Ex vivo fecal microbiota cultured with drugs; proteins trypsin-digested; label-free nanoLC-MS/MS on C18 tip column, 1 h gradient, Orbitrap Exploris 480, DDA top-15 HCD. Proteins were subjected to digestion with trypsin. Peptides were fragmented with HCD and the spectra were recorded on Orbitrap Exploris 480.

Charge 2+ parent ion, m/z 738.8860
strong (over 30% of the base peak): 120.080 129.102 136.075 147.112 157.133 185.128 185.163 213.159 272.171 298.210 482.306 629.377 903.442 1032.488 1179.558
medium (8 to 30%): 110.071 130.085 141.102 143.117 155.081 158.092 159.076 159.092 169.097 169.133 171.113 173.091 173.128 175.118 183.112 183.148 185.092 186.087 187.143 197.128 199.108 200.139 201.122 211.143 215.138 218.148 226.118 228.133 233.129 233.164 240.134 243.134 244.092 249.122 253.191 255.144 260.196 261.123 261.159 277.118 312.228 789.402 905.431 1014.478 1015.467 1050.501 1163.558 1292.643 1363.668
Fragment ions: 175.118: y1+ | 272.171: y2+ | 482.306: y4+ | 629.377: y5+ | 789.402: y6+ | 903.442: y7+ | 1032.488: y8+ | 1179.558: y9+ | 1292.643: y10+ | 1363.668: y11+ | 185.128: b2+ | 298.210: b3+ | 158.092: y1-NH3+ | 255.144: y2-NH3+ | 1014.478: y8-H2O+ | 1015.467: y8-NH3+ | 157.133: a2+ | 183.148: PI-CO internal | 211.143: PI internal | 233.164: LF-CO internal | 244.092: EN internal | 249.122: FE-CO internal | 261.159: LF internal | 277.118: FE internal | 120.080: immonium F
Candidate: LALFENC[+57.0215]FPIPR
ID confidence: confident
Close rivals: none close
PTMs: carbamidomethylation on C7; Formula: C69H105N17O17S; Calculated mass: 1475.7595 Da; Precursor mass error: -1.4 ppm; Matched intensity: 58%; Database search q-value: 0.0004; Neutral mass: 1475.757 Da